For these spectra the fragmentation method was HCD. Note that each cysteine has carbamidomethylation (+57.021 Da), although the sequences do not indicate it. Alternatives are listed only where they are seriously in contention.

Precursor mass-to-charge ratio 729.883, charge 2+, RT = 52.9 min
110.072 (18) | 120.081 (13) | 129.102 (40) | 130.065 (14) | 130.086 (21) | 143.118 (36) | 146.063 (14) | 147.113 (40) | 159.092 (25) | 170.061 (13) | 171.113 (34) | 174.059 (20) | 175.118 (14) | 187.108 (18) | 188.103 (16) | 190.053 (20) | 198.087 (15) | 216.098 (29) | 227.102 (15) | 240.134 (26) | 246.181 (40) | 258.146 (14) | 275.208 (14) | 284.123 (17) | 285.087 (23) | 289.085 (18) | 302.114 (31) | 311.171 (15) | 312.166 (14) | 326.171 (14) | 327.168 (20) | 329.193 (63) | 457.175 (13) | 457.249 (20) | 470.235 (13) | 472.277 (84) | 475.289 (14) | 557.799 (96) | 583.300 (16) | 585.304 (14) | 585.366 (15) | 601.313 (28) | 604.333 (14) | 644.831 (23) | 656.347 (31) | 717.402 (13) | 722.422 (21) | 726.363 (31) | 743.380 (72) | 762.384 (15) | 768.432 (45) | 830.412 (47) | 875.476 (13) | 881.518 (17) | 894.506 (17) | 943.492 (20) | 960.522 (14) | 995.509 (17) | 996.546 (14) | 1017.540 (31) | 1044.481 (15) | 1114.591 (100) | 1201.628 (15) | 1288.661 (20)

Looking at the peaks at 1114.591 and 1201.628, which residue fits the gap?
The spacing comes out at 87.037. That corresponds to serine (S), residue mass 87.032.

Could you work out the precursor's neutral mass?
The m/z less the proton mass (1.00728), all multiplied by 2, is 1457.751 Da.

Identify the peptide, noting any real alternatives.
1. GLSSPGGWLEAEKK | firm

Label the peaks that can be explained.
147.11 -> y1; 275.21 -> y2; 475.29 -> y4; 604.33 -> y5; 960.52 -> y8; 1017.54 -> y9; 1114.59 -> y10; 557.80 -> y10^2; 1201.63 -> y11; 601.31 -> y11^2; 1288.66 -> y12; 644.83 -> y12^2; 171.11 -> b2; 258.15 -> b3; 129.10 -> y1-18; 130.09 -> y1-17; 943.49 -> y8-17; 240.13 -> b3-18; 327.17 -> b4-18; 143.12 -> a2; 159.09 -> imm. W